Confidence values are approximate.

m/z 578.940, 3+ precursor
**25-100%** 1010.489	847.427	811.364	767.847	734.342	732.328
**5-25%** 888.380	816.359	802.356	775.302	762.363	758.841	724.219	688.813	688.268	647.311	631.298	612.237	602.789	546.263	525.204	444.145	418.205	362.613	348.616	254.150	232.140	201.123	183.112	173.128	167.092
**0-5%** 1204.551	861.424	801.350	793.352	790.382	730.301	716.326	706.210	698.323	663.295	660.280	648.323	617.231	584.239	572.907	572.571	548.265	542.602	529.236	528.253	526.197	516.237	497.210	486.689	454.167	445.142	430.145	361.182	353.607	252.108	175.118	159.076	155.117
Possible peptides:
  LSASDGH[+57.0215]YISTQGEGR: 0.75
Matched peaks:
  159.076 internal SA
  173.128 a2
  175.118 y1
  183.112 b2-H2O
  201.123 b2
  232.140 y2
  252.108 internal GH[+57.0215]
  254.150 b3-H2O
  361.182 y3
  418.205 y4
  454.167 internal SDGH[+57.0215]
  528.253 y5-H2O
  529.236 y5-NH3
  546.263 y5
  602.789 y10(2+)
  631.298 y11(2+)
  647.311 y6
  688.813 y12(2+)
  716.326 y7-H2O
  732.328 y13(2+)
  734.342 y7
  758.841 y14-H2O(2+)
  767.847 y14(2+)
  802.356 y15-H2O(2+)
  811.364 y15(2+)
  847.427 y8
  888.380 b8
  1010.489 y9

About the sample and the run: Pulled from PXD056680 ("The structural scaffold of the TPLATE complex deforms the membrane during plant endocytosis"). Sample origin: Arabidopsis thaliana. The proteins had been digested by trypsin.